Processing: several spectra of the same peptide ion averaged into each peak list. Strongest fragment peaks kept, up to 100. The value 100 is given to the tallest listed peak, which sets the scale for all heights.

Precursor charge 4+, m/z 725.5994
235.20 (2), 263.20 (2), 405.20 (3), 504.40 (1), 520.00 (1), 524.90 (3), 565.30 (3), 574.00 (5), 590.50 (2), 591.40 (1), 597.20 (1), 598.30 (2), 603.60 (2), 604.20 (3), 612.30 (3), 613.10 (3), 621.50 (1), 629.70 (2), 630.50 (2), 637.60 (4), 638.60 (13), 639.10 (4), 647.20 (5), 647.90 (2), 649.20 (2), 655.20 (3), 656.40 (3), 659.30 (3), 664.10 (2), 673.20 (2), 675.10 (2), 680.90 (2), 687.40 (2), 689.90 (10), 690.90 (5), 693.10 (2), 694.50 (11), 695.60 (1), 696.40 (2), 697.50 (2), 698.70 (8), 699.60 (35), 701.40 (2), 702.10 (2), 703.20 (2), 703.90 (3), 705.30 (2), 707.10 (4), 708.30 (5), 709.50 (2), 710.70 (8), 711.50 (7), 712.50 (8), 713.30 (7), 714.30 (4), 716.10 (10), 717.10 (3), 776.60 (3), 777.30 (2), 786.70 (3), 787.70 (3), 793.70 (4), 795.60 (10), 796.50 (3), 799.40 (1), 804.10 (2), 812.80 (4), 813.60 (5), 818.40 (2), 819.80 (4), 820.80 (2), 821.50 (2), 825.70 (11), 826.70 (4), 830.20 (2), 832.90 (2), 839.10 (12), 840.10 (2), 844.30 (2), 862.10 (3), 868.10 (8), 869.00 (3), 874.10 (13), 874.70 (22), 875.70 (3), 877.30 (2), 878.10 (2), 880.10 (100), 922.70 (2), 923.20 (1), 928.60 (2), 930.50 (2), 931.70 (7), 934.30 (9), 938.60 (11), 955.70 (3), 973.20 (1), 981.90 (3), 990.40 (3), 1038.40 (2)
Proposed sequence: VYYFNHITNASQWERPSGGSTVGGGSK
Est. probability: 0.99
Calculated monoisotopic mass: 2898.3685 Da
Bond coverage: 10 of 26
Peak labels:
y5 405.20
y12 990.40
y14^2 638.60
y16^2 795.60
y17^2 839.10
y18^2 874.70
y24^3 825.70
y25^3 880.10
y26^3 934.30
b2 263.20
b5 687.40

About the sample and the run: The sample material stems from Rattus norvegicus. The technique used to fragment the peptides was CID. Fragment m/z values are accurate only to about 0.5.